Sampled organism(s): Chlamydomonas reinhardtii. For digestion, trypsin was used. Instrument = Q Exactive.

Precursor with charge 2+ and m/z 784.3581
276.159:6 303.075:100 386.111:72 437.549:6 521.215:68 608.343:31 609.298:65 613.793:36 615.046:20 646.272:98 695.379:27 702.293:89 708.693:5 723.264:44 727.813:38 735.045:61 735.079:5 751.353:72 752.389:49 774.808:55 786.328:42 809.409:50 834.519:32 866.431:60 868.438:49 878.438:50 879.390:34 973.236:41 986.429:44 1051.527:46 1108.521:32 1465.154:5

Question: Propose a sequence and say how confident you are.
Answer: LEGC[+57.0215]GNAGGGSGQYLK [very strong]

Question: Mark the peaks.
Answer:
y5	608.343
y6	695.379
b7	702.293
y15++	727.813
y7	752.389
y8	809.409
y9	866.431
y11	1051.527
y12	1108.521

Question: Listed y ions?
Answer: y5, y6, y7, y8, y9, y11, y12 and y15.

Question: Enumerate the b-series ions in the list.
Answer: b7.

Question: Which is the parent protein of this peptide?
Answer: protein-S-isoprenylcysteine alpha-carbonyl methylesterase (CHLRE_04g221000v5, A0A2K3DU97), residues 508 to 523.

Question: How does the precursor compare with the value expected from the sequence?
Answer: The theoretical m/z is 784.3621, which gives an error of -5.1 ppm.